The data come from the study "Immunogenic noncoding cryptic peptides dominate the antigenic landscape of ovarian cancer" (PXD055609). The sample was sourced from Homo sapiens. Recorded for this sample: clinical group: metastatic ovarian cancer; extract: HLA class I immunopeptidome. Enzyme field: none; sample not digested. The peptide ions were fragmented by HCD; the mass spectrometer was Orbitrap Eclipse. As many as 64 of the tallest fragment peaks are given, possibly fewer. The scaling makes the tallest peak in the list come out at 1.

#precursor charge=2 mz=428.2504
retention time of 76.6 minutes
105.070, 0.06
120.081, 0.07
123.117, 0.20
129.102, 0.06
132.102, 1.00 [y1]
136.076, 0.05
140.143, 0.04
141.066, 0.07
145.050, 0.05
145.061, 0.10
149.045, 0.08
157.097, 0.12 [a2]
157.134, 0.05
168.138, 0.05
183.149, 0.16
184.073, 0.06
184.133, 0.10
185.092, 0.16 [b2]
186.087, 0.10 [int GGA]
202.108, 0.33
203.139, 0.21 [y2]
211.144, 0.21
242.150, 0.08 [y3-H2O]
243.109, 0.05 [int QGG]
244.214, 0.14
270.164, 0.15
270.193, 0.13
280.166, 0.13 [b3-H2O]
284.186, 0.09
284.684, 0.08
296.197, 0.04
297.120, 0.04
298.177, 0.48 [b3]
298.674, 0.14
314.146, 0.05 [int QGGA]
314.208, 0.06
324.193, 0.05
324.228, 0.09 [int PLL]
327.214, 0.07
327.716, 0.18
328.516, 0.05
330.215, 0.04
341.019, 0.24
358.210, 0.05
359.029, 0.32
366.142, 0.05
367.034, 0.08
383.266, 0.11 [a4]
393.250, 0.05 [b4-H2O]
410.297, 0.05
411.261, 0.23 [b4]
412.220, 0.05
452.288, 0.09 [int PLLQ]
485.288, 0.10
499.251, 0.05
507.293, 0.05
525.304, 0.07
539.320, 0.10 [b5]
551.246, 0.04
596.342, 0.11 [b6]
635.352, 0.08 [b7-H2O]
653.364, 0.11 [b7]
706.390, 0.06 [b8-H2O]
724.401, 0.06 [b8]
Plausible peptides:
- SPLLQGGAL, probability 0.90
- PLSINQAL, probability 0.10
Formula: C38H66N10O12; Bond coverage: 7 of 8; Precursor neutral mass: 854.486 Da